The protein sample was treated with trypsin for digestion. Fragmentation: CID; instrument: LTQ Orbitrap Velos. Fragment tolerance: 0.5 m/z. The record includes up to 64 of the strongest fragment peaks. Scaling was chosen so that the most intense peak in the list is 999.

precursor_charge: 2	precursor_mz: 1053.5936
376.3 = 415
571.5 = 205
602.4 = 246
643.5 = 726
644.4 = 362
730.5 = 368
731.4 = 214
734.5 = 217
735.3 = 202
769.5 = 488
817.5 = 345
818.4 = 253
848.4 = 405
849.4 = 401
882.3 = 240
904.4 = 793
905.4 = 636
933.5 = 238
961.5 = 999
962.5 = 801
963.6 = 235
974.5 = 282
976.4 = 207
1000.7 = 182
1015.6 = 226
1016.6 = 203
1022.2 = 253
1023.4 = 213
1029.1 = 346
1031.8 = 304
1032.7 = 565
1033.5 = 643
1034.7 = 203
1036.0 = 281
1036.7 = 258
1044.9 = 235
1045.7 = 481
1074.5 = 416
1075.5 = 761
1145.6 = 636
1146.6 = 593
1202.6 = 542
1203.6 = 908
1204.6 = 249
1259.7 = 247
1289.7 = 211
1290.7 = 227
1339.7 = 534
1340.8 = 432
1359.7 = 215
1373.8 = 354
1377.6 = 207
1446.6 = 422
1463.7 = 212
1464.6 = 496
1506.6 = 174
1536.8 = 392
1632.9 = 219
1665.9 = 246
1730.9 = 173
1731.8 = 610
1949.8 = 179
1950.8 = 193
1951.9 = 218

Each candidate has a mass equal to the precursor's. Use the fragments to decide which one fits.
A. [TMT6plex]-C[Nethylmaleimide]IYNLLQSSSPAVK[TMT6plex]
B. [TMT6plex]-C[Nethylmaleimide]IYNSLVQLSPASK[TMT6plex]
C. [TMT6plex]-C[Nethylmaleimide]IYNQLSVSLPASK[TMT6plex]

It is A, [TMT6plex]-C[Nethylmaleimide]IYNLLQSSSPAVK[TMT6plex]. In terms of matched b and y ions, the counts are 16 for A, 5 for B and 6 for C.

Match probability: 99%
Matched peaks:
- y1, 376.3
- y4, 643.5
- y5, 730.5
- y6, 817.5
- y7, 904.4
- y8, 1032.7
- y9, 1145.6
- b2, 571.5
- b3, 734.5
- b4, 848.4
- b5, 961.5
- b6, 1074.5
- b7, 1202.6
- b8, 1289.7
- b10, 1463.7
- b13, 1730.9
- y8-NH3, 1015.6
- b9-NH3, 1359.7
- a5, 933.5
- precursor-H2O^2+, 1044.9
- y4 13C, 644.4
- y5 13C, 731.4